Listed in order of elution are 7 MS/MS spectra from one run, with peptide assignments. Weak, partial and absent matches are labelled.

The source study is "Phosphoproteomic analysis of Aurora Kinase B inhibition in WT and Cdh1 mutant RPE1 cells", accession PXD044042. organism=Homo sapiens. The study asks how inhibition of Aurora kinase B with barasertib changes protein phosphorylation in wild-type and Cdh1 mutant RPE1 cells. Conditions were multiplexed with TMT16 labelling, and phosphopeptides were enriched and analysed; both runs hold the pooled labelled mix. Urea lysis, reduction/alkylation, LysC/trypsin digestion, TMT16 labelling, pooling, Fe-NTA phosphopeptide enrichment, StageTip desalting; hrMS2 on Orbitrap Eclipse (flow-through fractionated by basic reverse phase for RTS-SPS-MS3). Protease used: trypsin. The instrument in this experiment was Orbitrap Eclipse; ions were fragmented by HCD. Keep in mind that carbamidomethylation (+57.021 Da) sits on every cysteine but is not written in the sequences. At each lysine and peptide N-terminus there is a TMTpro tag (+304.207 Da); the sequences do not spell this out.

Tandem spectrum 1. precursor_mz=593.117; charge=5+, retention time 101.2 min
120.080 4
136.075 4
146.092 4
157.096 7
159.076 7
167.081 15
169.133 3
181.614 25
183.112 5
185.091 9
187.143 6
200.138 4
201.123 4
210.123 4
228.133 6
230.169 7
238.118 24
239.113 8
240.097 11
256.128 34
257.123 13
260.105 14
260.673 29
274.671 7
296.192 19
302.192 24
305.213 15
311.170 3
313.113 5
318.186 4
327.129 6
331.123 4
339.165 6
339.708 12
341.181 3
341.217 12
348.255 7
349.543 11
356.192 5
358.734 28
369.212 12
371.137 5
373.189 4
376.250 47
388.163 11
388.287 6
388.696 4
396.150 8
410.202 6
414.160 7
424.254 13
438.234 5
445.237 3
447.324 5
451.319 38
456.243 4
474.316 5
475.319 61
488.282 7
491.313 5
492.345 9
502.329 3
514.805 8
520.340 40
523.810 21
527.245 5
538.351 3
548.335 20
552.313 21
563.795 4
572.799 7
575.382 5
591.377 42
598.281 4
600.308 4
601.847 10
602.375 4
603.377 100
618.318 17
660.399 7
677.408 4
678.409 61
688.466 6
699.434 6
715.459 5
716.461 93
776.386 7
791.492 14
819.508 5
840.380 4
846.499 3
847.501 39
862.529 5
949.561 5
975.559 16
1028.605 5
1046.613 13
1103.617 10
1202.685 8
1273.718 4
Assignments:
m/z 451.319: y1
m/z 618.318: y2
m/z 776.386: y4
m/z 388.696: y4(2+)
m/z 445.237: y5(2+)
m/z 572.799: y8(2+)
m/z 376.250: b1
m/z 475.319: b2
m/z 603.377: b3
m/z 716.461: b4
m/z 847.501: b5
m/z 975.559: b6
m/z 1103.617: b7
m/z 1202.685: b8
m/z 1273.718: b9
m/z 520.340: y2-H3PO4
m/z 600.308: y2-H2O
m/z 260.673: y2-H3PO4(2+)
m/z 591.377: y3-H3PO4
m/z 296.192: y3-H3PO4(2+)
m/z 678.409: y4-H3PO4
m/z 339.708: y4-H3PO4(2+)
m/z 791.492: y5-H3PO4
m/z 862.529: y6-H3PO4
m/z 949.561: y7-H3PO4
m/z 1046.613: y8-H3PO4
m/z 523.810: y8-H3PO4(2+)
m/z 563.795: y8-H2O(2+)
m/z 699.434: b4-NH3
m/z 348.255: a1
m/z 447.324: a2
m/z 575.382: a3
m/z 688.466: a4
m/z 819.508: a5
m/z 157.096: int PS-CO
m/z 159.076: int AS
m/z 167.081: int PS-H2O
m/z 183.112: int LS-H2O
m/z 185.091: int PS
m/z 200.138: int VQ-CO
m/z 201.123: int LS
m/z 228.133: int VQ
m/z 238.118: int PSA-H2O
m/z 256.128: int PSA
m/z 257.123: int QQ
m/z 260.105: int MQ
m/z 341.217: int VQL
m/z 356.192: int QQV
m/z 369.212: int LPSA
m/z 373.189: int QLM
m/z 388.163: int MQQ
m/z 456.243: int PSALS
m/z 305.213: intact tag
Best match: AVQLMQQVASNGATLPSALSAS(ph)K at M+1
Estimated probability: 90%
Not ruled out: nothing close
Intensity explained: 73%
Neutral mass: 2960.549 Da (M+1 peak)

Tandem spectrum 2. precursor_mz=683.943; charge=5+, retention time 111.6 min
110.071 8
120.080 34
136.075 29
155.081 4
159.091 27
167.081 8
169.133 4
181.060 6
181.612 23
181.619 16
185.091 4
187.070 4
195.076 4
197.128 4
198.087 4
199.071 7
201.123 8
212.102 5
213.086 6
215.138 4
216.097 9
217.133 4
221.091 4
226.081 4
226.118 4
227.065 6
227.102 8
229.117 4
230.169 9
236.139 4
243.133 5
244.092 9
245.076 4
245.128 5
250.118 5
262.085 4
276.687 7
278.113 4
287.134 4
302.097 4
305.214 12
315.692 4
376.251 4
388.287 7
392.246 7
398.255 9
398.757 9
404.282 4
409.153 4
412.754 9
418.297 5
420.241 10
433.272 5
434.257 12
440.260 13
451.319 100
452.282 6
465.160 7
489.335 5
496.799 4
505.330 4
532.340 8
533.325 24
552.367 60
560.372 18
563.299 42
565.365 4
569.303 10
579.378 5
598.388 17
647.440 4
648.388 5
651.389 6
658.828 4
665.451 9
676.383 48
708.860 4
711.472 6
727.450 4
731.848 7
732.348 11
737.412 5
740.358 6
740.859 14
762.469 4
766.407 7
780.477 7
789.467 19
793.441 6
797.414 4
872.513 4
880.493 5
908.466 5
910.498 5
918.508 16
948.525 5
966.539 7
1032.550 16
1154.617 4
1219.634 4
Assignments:
m/z 451.319: y1
m/z 552.367: y2
m/z 276.687: y2(2+)
m/z 665.451: y3
m/z 780.477: y4
m/z 966.539: y6
m/z 434.257: b1
m/z 563.299: b2
m/z 676.383: b3
m/z 789.467: b4
m/z 918.508: b5
m/z 1032.550: b6
m/z 647.440: y3-H2O
m/z 762.469: y4-H2O
m/z 948.525: y6-H2O
m/z 648.388: a3
m/z 187.070: int GE
m/z 197.128: int LT-H2O
m/z 198.087: int SQ-H2O
m/z 201.123: int DL-CO
m/z 215.138: int LT
m/z 216.097: int SQ
m/z 221.091: int YG
m/z 226.081: int EN-H2O
m/z 227.065: int ED-H2O
m/z 229.117: int DL
m/z 243.133: int EI
m/z 244.092: int EN
m/z 245.076: int ED
m/z 250.118: int NY-CO
m/z 262.085: int NM(ox)
m/z 278.113: int NY
m/z 287.134: int SQA
m/z 302.097: int GED
m/z 409.153: int NM(ox)F
m/z 465.160: int YGED
m/z 120.080: F immonium
m/z 136.075: Y immonium
m/z 159.091: W immonium
m/z 305.214: intact tag
Best match: EEILENWNM(ox)FVGSQATNYGEDLTK at M+3
Estimated probability: 35%
Not ruled out: EEILENWNM(ox)FVGSQATN(deam)YGEDLTK at M+2, probability 35%; EEILENWN(deam)M(ox)FVGSQATNYGEDLTK at M+2, probability 10%; EEILENWNM(ox)FVGSQ(deam)ATNYGEDLTK at M+2, probability 5%
The 1 Da shift has two readings: isotope or deamidation.
Neutral mass: 3414.679 Da (M+3 peak)

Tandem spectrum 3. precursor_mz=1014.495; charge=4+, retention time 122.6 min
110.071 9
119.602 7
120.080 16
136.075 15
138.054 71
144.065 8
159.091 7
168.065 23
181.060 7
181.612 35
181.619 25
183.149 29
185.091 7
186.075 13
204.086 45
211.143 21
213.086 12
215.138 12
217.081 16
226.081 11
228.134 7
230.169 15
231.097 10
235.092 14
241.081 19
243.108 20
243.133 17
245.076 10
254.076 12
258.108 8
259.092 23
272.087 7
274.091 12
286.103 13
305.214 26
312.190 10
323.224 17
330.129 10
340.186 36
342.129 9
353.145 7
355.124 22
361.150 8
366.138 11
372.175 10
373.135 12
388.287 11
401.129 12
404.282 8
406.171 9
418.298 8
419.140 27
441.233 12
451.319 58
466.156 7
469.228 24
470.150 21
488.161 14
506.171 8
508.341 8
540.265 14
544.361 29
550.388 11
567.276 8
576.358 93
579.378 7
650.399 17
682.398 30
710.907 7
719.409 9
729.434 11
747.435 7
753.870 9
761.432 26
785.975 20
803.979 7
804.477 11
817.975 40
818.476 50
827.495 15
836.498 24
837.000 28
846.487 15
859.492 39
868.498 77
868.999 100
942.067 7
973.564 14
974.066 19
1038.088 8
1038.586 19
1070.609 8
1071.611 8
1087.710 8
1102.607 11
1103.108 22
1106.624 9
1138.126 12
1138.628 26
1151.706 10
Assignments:
m/z 235.092: y2
m/z 719.409: b4
m/z 1151.706: b5
m/z 576.358: b5(2+)
m/z 682.398: b7(2+)
m/z 710.907: b8(2+)
m/z 761.432: b9(2+)
m/z 817.975: b10(2+)
m/z 868.498: b11(2+)
m/z 973.564: b13(2+)
m/z 1038.088: b14(2+)
m/z 1102.607: b15(2+)
m/z 1138.126: b16(2+)
m/z 217.081: y2-H2O
m/z 419.140: y4-H2O
m/z 506.171: y5-H2O
m/z 1087.710: b5-CH4SO
m/z 859.492: b11-H2O(2+)
m/z 312.190: int ITP
m/z 330.129: int EEA
m/z 340.186: int PLE
m/z 372.175: int LEE
m/z 441.233: int TPLE
m/z 469.228: int PLEE
m/z 540.265: int PLEEA
m/z 136.075: Y immonium
m/z 305.214: intact tag
m/z 818.476: b10(2+) iso1
m/z 868.999: b11(2+) iso1
m/z 974.066: b13(2+) iso1
m/z 1103.108: b15(2+) iso1
m/z 1138.628: b16(2+) iso1
Best match: PM(ox)GLKPDGTITPLEEALNQY(ph)SVIEETSSDTD
Estimated probability: 45%
Not ruled out: PM(ox)GLKPDGTITPLEEALNQYSVIEETSS(ph)DTD, probability 20%; PM(ox)GLKPDGTITPLEEALNQYS(ph)VIEETSSDTD, probability 10%; PM(ox)GLKPDGTITPLEEALNQYSVIEETS(ph)SDTD, probability 5%; something else, probability 20%
Same sequence; the site is what is uncertain.
Neutral mass: 4053.951 Da

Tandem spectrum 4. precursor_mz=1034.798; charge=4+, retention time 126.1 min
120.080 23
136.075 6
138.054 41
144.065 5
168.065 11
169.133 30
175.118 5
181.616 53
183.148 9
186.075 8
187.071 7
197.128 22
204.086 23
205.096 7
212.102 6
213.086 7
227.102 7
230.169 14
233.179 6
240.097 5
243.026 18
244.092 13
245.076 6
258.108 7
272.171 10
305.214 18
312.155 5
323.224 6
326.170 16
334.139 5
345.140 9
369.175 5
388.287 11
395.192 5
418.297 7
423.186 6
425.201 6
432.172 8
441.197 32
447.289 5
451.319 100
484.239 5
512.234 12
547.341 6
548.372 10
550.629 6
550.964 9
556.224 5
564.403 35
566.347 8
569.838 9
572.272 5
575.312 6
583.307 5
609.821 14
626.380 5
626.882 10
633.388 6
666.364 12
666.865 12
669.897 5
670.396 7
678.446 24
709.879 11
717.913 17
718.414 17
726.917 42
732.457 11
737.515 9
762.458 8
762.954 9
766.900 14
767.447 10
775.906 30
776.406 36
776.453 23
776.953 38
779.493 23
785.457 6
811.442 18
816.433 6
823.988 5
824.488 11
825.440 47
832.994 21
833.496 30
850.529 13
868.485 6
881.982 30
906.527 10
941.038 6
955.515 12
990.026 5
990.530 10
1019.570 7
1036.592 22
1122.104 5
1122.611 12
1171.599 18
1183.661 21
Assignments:
m/z 451.319: y1
m/z 564.403: y2
m/z 678.446: y3
m/z 779.493: y4
m/z 850.529: y5
m/z 1036.592: y7
m/z 1183.661: y8
m/z 737.515: b1
m/z 575.312: b5(2+)
m/z 775.906: b9(2+)
m/z 825.440: b10(2+)
m/z 881.982: b11(2+)
m/z 955.515: b12(2+)
m/z 833.496: y5-NH3
m/z 1019.570: y7-NH3
m/z 447.289: b3-H3PO4(2+)
m/z 569.838: b6-H3PO4(2+)
m/z 609.821: b6-H2O(2+)
m/z 626.380: b7-H3PO4(2+)
m/z 666.364: b7-H2O(2+)
m/z 669.897: b8-H3PO4(2+)
m/z 709.879: b8-H2O(2+)
m/z 726.917: b9-H3PO4(2+)
m/z 766.900: b9-H2O(2+)
m/z 776.453: b10-H3PO4(2+)
m/z 816.433: b10-H2O(2+)
m/z 832.994: b11-H3PO4(2+)
m/z 906.527: b12-H3PO4(2+)
m/z 990.026: b13-H2O(2+)
m/z 1122.104: b16-H3PO4(2+)
m/z 169.133: int PV-CO
m/z 187.071: int DA
m/z 197.128: int PV
m/z 205.096: int FG
m/z 213.086: int DP
m/z 240.097: int GEA-H2O
m/z 244.092: int QD
m/z 245.076: int ED
m/z 258.108: int GEA
m/z 312.155: int DPV
m/z 326.170: int PVE
m/z 334.139: int FGE
m/z 345.140: int TQD
m/z 432.172: int STQD
m/z 441.197: int DPVE
m/z 512.234: int PVEDA
m/z 120.080: F immonium
m/z 305.214: intact tag
m/z 626.882: b7-H3PO4(2+) iso1
m/z 666.865: b7-H2O(2+) iso1
m/z 670.396: b8-H3PO4(2+) iso1
m/z 776.406: b9(2+) iso1
m/z 776.953: b10-H3PO4(2+) iso1
m/z 990.530: b13-H2O(2+) iso1
m/z 1122.611: b16-H3PO4(2+) iso1
Best match: KSS(ph)TGSISNVLFSTQDPVEDAVFGEATNLK at M+2
Estimated probability: 55%
Not ruled out: KS(ph)STGSISNVLFSTQDPVEDAVFGEATNLK at M+2, probability 35%
Same sequence; the site is what is uncertain.
Neutral mass: 4135.163 Da (M+2 peak)

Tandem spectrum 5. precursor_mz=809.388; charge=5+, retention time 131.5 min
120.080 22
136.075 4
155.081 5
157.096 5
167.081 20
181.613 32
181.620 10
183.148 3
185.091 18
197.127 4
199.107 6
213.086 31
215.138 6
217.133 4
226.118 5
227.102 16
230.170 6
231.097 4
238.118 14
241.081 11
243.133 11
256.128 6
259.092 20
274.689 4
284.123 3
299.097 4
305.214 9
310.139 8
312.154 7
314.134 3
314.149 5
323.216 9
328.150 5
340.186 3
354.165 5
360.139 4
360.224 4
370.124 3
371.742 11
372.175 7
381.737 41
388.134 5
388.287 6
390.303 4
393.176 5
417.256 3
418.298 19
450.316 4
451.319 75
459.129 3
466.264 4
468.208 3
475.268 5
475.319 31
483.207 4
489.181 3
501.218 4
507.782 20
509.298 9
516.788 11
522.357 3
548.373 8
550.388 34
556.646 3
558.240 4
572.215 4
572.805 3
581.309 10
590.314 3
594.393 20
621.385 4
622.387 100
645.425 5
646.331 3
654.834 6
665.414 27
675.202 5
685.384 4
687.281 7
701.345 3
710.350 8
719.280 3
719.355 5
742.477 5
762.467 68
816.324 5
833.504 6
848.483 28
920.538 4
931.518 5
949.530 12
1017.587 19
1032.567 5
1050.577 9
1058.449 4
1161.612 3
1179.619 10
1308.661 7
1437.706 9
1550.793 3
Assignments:
m/z 451.319: y1
m/z 550.388: y2
m/z 665.414: y3
m/z 762.467: y4
m/z 381.737: y4(2+)
m/z 833.504: y5
m/z 417.256: y5(2+)
m/z 920.538: y6
m/z 1017.587: y7
m/z 509.298: y7(2+)
m/z 418.298: b1
m/z 475.319: b2
m/z 622.387: b3
m/z 848.483: b5
m/z 949.530: b6
m/z 1050.577: b7
m/z 1179.619: b8
m/z 1308.661: b9
m/z 1437.706: b10
m/z 1550.793: b11
m/z 931.518: b6-H2O
m/z 1032.567: b7-H2O
m/z 1161.612: b8-H2O
m/z 390.303: a1
m/z 594.393: a3
m/z 157.096: int PS-CO
m/z 167.081: int PS-H2O
m/z 185.091: int PS
m/z 199.107: int PE-CO
m/z 213.086: int PD
m/z 215.138: int EL-CO
m/z 227.102: int PE
m/z 231.097: int ET
m/z 238.118: int PSA-H2O
m/z 241.081: int EE-H2O
m/z 243.133: int EL
m/z 256.128: int PSA
m/z 259.092: int EE
m/z 284.123: int APD
m/z 310.139: int PET-H2O
m/z 312.154: int PDV
m/z 328.150: int PET
m/z 354.165: int EEL-H2O
m/z 360.139: int TEE
m/z 370.124: int EEE-H2O
m/z 372.175: int EEL
m/z 388.134: int EEE
m/z 468.208: int PSAPD
m/z 489.181: int TEEE
m/z 501.218: int EEEL
m/z 558.240: int PETTE
m/z 687.281: int PETTEE
m/z 120.080: F immonium
m/z 305.214: intact tag
Best match: IGFPETTEEELEEIAS(ph)ENSDCIFPSAPDVK at M+1
Estimated probability: 50%
Not ruled out: IGFPETTEEELEEIASENS(ph)DCIFPSAPDVK at M+1, probability 50%
Same sequence; the site is what is uncertain.
Neutral mass: 4041.904 Da (M+1 peak)

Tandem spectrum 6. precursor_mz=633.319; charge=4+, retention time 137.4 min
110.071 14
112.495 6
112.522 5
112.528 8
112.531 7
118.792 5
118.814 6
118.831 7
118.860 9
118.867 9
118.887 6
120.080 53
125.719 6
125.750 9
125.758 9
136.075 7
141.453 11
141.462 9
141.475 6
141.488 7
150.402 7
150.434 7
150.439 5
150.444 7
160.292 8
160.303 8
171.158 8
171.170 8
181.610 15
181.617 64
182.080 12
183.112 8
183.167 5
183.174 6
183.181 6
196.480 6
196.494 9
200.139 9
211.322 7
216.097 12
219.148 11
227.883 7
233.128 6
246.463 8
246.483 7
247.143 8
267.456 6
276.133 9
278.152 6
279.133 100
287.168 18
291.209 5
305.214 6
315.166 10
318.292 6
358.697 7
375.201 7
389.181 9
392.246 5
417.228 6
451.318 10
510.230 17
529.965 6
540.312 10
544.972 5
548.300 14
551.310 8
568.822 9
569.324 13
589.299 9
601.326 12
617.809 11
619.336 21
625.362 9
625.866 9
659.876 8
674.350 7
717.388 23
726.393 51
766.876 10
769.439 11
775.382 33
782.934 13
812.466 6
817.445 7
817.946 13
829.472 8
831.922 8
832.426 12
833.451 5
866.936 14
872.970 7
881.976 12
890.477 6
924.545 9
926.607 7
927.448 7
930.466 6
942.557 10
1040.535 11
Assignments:
m/z 182.080: y1
m/z 279.133: y2
m/z 392.246: b1
m/z 927.448: b6
m/z 1040.535: b7
m/z 589.299: b8(2+)
m/z 617.809: b9(2+)
m/z 674.350: b10(2+)
m/z 775.382: b12(2+)
m/z 831.922: b13(2+)
m/z 389.181: y3-H2O
m/z 548.300: b3-H3PO4
m/z 619.336: b4-H3PO4
m/z 829.472: b6-H3PO4
m/z 942.557: b7-H3PO4
m/z 540.312: b8-H3PO4(2+)
m/z 568.822: b9-H3PO4(2+)
m/z 625.362: b10-H3PO4(2+)
m/z 726.393: b12-H3PO4(2+)
m/z 782.934: b13-H3PO4(2+)
m/z 890.477: b15-H3PO4(2+)
m/z 930.466: b15-H2O(2+)
m/z 315.166: int SQV
m/z 375.201: int QVF
m/z 110.071: H immonium
m/z 120.080: F immonium
m/z 136.075: Y immonium
m/z 305.214: intact tag
m/z 625.866: b10-H3PO4(2+) iso1
m/z 832.426: b13(2+) iso1
Best match: SSS(ph)APLIHGLSDLSQVFQPY
Estimated probability: 60%
Not ruled out: SS(ph)SAPLIHGLSDLSQVFQPY, probability 40%
Same sequence; the site is what is uncertain.
Neutral mass: 2529.247 Da

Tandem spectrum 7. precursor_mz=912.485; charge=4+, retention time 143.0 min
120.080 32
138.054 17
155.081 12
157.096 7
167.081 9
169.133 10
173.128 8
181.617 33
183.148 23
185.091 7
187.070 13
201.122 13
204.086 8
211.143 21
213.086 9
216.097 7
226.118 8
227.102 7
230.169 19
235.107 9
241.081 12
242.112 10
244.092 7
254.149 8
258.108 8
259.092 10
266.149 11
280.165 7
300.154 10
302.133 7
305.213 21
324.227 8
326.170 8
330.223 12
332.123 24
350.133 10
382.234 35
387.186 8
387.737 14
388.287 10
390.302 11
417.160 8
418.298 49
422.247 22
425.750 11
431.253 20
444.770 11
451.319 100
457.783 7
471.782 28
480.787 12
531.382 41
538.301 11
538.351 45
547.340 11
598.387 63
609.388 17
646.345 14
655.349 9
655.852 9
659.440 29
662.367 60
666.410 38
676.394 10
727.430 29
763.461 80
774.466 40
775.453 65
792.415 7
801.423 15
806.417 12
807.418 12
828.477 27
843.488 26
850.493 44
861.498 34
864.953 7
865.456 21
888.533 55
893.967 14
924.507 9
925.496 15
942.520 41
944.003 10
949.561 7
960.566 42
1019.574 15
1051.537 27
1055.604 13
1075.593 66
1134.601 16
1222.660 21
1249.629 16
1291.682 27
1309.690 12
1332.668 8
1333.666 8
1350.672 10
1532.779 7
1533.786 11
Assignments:
m/z 451.319: y1
m/z 538.351: y2
m/z 609.388: y3
m/z 666.410: y4
m/z 763.461: y5
m/z 382.234: y5(2+)
m/z 850.493: y6
m/z 425.750: y6(2+)
m/z 949.561: y7
m/z 418.298: b1
m/z 547.340: b2
m/z 662.367: b3
m/z 775.453: b4
m/z 888.533: b5
m/z 1019.574: b6
m/z 1134.601: b7
m/z 1249.629: b8
m/z 1350.672: b9
m/z 1332.668: b9-H2O
m/z 1532.779: b11-H3PO4
m/z 390.302: a1
m/z 216.097: int GAS
m/z 226.118: int PGA
m/z 242.112: int SPG
m/z 254.149: int PVG
m/z 324.227: int PLL
m/z 326.170: int DPL
m/z 305.213: intact tag
m/z 1333.666: b9-H2O iso1
m/z 1533.786: b11-H3PO4 iso1
Best match: LEDILMDDTLS(ph)PVGVTDPLLSSVSPGASK at M+2
Estimated probability: 80%
Not ruled out: something else, probability 20%
Neutral mass: 3645.911 Da (M+2 peak)